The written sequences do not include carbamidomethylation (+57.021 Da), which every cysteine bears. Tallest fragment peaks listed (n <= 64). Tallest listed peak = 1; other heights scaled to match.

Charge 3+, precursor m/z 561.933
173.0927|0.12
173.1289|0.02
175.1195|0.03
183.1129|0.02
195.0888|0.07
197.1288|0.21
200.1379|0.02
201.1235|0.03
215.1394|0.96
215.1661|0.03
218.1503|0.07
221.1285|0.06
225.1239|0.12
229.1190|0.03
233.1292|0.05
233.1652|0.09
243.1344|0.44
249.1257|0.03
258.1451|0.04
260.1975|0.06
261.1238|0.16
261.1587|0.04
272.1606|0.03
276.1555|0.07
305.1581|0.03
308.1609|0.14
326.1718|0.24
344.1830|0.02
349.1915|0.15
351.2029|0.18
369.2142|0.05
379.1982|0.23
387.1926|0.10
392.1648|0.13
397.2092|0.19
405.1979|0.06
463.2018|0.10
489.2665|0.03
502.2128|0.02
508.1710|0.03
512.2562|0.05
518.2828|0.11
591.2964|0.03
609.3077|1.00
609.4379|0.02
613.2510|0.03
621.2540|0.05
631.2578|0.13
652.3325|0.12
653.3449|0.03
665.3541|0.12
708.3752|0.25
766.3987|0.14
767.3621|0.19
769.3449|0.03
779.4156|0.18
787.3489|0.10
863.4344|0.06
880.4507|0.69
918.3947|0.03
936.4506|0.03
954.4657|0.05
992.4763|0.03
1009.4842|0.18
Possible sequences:
* KDEEEVGMTFIEEK - high, 90%
Modifications: none
Formula: C72H114N16O28S
Bond coverage: 10 of 13
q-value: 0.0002
Order not shown by the fragments: K1-E4
Fragment assignments: 276.16 y2; 405.20 y3; 518.28 y4; 665.35 y5; 766.40 y6; 954.47 y8; 502.21 b4; 631.26 b5; 787.35 b7; 918.39 b8; 769.34 b13^2; 258.15 y2-H2O; 387.19 y3-H2O; 936.45 y8-H2O; 613.25 b5-H2O
Likely also present: ELTAVPYMAK, charge 2, m/z 561.80; its peaks: 218.15 y2; 243.13 b2; 344.18 b3; 349.19 y3; 512.26 y4; 609.31 y5; 708.38 y6; 779.42 y7

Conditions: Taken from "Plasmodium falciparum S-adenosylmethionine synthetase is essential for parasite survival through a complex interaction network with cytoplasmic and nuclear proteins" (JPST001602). Sample conditions: organism: Plasmodium falciparum; strain: NF54; extract: streptavidin pull-down of biotinylated proteins; method: nanoLC-MS/MS Orbitrap Exploris 480 DDA positive mode. Digestion protease: trypsin. MS2 fragmentation method: HCD.